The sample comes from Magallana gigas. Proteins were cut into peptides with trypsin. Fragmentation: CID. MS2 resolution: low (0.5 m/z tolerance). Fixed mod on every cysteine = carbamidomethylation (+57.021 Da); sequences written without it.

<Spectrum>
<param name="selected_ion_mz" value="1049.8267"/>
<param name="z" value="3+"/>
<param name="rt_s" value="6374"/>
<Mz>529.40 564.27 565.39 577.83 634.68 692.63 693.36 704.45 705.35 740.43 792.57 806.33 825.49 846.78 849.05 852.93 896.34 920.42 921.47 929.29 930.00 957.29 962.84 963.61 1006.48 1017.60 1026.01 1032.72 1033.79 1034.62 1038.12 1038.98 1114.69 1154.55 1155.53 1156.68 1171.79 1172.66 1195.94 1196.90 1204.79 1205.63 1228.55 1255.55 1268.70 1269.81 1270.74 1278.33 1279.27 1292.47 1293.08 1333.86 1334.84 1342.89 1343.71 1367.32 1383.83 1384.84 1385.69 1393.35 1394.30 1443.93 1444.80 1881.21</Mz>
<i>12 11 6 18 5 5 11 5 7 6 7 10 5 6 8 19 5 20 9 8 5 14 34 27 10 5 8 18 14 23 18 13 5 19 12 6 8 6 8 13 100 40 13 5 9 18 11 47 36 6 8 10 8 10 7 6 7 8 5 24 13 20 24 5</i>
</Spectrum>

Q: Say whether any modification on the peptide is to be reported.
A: No, nothing to report.

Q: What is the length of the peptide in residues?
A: Peptide length = 26 residues.

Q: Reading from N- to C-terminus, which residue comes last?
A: It is arginine (R).

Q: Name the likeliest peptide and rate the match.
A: NFTTEFPEDKIELAEDNPHNLEFNQR - 0.99

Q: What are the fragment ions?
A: 564.27 [y4]; 693.36 [y5]; 806.33 [y6]; 920.42 [y7]; 529.40 [y8^2]; 1154.55 [y9]; 577.83 [y9^2]; 1268.70 [y10]; 1383.83 [y11]; 692.63 [y11^2]; 792.57 [y13^2]; 849.05 [y14^2]; 1204.79 [y20^2]; 1278.33 [y21^2]; 1342.89 [y22^2]; 1393.35 [y23^2]; 929.29 [y23^3]; 1443.93 [y24^2]; 962.84 [y24^3]; 740.43 [b6]; 1114.69 [b19^2]; 1171.79 [b20^2]; 1228.55 [b21^2]; 1293.08 [b22^2]; 1333.86 [y22-18^2]; 921.47 [y7 13C]; 1155.53 [y9 13C]

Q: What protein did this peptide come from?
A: ATP synthase-coupling factor 6, mitochondrial (A0A8W8L2N3), residues 128 to 153 (not unique: other genes encoding it, 1).

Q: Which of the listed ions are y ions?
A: y4, y5, y6, y7, y8, y9, y10, y11, y13, y14, y20, y21, y22, y23 and y24.

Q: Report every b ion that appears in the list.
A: b6, b19, b20, b21 and b22.

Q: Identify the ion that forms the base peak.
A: m/z 1204.79 is identified as y20^2, representing the last 20 residues (PEDKIELAEDNPHNLEFNQR), charge 2+.